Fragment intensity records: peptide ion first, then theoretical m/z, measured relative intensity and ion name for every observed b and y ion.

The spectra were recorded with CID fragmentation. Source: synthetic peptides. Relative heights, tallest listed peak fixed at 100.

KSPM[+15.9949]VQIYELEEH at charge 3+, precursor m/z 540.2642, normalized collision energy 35
156.08 5 y1
216.13 3 b2
264.13 4 y4 2+
280.15 5 b5 2+
285.12 7 y2
313.19 4 b3
328.65 6 y5 2+
344.18 66 b6 2+
400.72 85 b7 2+
410.18 58 y6 2+
414.16 41 y3
460.22 17 b4
466.72 31 y7 2+
482.25 58 b8 2+
527.25 74 y4
530.75 20 y8 2+
546.77 19 b9 2+
559.29 22 b5
580.29 6 y9 2+
603.32 51 b10 2+
653.80 3 y10 2+
656.29 98 y5
667.84 21 b11 2+
687.35 52 b6
702.33 14 y11 2+
732.36 15 b12 2+
745.85 9 y12 2+
800.43 55 b7
819.35 100 y6
932.44 32 y7
963.50 8 b8
1060.49 1 y8
1092.54 4 b9

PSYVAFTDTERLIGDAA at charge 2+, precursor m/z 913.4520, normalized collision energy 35
333.14 2 y4
348.16 5 b3
446.22 6 y5
447.22 12 b4
473.25 1 y9 2+
518.26 12 b5
559.31 4 y6
634.30 35 b11 2+
654.83 2 y12 2+
665.33 11 b6
690.84 49 b12 2+
715.41 11 y7
739.88 3 y14 2+
747.39 44 b13 2+
766.38 8 b7
775.90 14 b14 2+
821.41 18 y15 2+
833.41 94 b15 2+
844.45 9 y8
864.93 4 y16 2+
868.93 100 b16 2+
881.40 21 b8
945.50 15 y9
982.45 4 b9
1060.53 18 y10
1111.49 5 b10
1161.57 31 y11
1267.60 10 b11
1308.64 26 y12
1379.68 22 y13
1380.68 41 b12
1478.75 4 y14
1493.76 30 b13
1550.78 3 b14
1641.81 7 y15

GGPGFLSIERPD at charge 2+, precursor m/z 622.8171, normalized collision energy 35
212.10 2 b3
231.10 31 y2
269.12 5 b4
358.68 5 y6 2+
387.20 28 y3
415.22 3 y7 2+
416.19 34 b5
488.76 11 y8 2+
507.77 22 b10 2+
516.24 42 y4
517.27 13 y9 2+
529.28 58 b6
556.30 70 b11 2+
565.80 100 y10 2+
594.31 70 y11 2+
616.31 11 b7
629.33 18 y5
716.36 93 y6
729.39 12 b8
829.44 63 y7
858.44 16 b9
976.51 8 y8
1014.54 73 b10
1033.53 5 y9
1111.59 1 b11
1130.58 2 y10

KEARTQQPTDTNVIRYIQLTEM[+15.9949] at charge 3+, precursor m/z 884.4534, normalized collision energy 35
295.10 3 y2
396.14 10 y3
509.23 7 y4
578.29 15 b10 2+
628.82 1 b11 2+
637.29 9 y5
685.84 2 b12 2+
714.39 1 b6
735.37 10 b13 2+
748.89 1 y12 2+
750.37 2 y6
791.91 9 b14 2+
842.45 5 b7
856.93 6 y14 2+
869.96 6 b15 2+
913.43 2 y7
951.50 7 b16 2+
1008.04 71 b17 2+
1069.53 5 y8
1072.07 70 b18 2+
1128.61 100 b19 2+
1155.58 5 b10
1162.09 2 y19 2+
1179.13 38 b20 2+
1182.62 5 y9
1197.61 5 y20 2+
1243.65 58 b21 2+
1262.13 6 y21 2+
1496.78 4 y12

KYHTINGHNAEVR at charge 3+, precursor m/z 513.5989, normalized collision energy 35
175.12 6 y1
265.64 4 b4 2+
274.19 51 y2
292.17 8 b2
322.18 2 b5 2+
363.19 10 y6 2+
379.20 7 b6 2+
391.70 7 y7 2+
403.23 8 y3
407.71 5 b7 2+
429.22 7 b3
448.72 16 y8 2+
474.27 36 y4
476.24 22 b8 2+
505.26 42 y9 2+
530.27 6 b4
533.26 19 b9 2+
555.79 31 y10 2+
568.78 12 b10 2+
588.31 39 y5
624.32 88 y11 2+
633.30 58 b11 2+
643.36 6 b5
682.84 8 b12 2+
705.85 100 y12 2+
725.37 4 y6
757.40 5 b6
782.39 5 y7
814.42 2 b7
896.43 5 y8
1009.52 4 y9
1110.57 2 y10

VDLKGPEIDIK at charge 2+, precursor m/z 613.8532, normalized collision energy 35
215.10 2 b2
260.20 45 y2
328.19 4 b3
357.71 1 y6 2+
375.22 4 y3
450.26 7 y8 2+
456.28 4 b4
488.31 7 y4
506.81 100 y9 2+
513.30 6 b5
564.32 7 y10 2+
714.40 12 y6
739.40 5 b7
771.42 85 y7
852.48 4 b8
899.52 12 y8
967.51 76 b9
1012.60 2 y9
1080.59 11 b10

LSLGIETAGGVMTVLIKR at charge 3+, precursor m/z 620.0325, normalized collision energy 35
201.12 3 b2
371.23 4 b4
484.31 12 b5
508.82 4 y9 2+
537.33 12 y10 2+
572.85 18 y11 2+
628.45 1 y5
687.89 93 y13 2+
714.40 3 b7
729.50 3 y6
744.43 31 y14 2+
772.95 100 y15 2+
785.44 3 b8
829.49 87 y16 2+
842.46 1 b9
860.54 3 y7
873.00 27 y17 2+

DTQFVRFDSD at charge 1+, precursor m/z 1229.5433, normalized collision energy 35
492.21 2 b4
639.27 1 y5
738.34 2 y6
747.38 4 b6
885.41 1 y7
894.45 15 b7
1009.47 62 b8
1013.47 3 y8
1096.51 47 b9
1114.52 100 y9

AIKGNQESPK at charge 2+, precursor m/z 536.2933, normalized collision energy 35
185.13 2 b2
244.17 6 y2
313.22 2 b3
331.20 9 y3
370.24 2 b4
444.23 100 y8 2+
460.24 2 y4
484.29 1 b5
500.77 6 y9 2+
588.30 2 y5
702.34 5 y6
741.39 6 b7
759.36 54 y7
828.42 6 b8
887.46 17 y8

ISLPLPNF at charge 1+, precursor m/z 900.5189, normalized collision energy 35
280.13 3 y2
314.21 2 b3
377.18 57 y3
411.26 3 b4
490.27 2 y4
524.34 11 b5
587.32 100 y5
700.40 19 y6
735.44 7 b7
787.43 5 y7